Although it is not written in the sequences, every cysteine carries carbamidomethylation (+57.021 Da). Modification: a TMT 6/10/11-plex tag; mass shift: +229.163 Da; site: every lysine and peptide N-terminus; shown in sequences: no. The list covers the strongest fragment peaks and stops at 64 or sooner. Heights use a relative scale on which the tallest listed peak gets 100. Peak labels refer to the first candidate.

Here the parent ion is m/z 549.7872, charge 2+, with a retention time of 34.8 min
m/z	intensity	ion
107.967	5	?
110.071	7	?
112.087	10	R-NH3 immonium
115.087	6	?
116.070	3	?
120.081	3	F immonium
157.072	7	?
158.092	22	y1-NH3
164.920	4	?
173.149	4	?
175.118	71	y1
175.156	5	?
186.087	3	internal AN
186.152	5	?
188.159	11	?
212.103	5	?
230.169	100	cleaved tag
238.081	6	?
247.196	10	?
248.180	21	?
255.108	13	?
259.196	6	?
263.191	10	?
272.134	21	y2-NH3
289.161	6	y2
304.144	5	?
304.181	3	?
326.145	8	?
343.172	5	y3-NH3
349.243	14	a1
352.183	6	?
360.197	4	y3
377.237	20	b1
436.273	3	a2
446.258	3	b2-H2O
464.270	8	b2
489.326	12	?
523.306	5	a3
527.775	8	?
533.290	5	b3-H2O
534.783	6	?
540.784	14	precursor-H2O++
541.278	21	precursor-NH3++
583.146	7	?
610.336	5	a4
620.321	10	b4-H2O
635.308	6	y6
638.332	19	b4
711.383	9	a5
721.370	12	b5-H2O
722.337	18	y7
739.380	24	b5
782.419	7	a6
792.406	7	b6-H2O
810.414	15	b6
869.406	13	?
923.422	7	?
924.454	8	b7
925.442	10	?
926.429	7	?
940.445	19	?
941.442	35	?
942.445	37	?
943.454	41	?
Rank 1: FSSSTANR, high, 99%
Modified residues: only the fixed ones
Calculated monoisotopic mass: 1097.5668 Da
Precursor error: -6.3 ppm
Intensity explained: 57%
Backbone bonds with an ion: 6 of 7
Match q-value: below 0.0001
Precursor neutral mass: 1097.560 Da

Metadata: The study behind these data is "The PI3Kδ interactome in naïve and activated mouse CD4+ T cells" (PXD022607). The origin of the sample is Mus musculus. Sample details: material: CD4+ T cell blasts; extract: streptavidin affinity purification; mixed: p110δ-AviTag vs control pull-down, unstimulated vs TCR-stimulated. The sample was digested using trypsin. Note that the data were acquired on Q Exactive Plus with HCD fragmentation.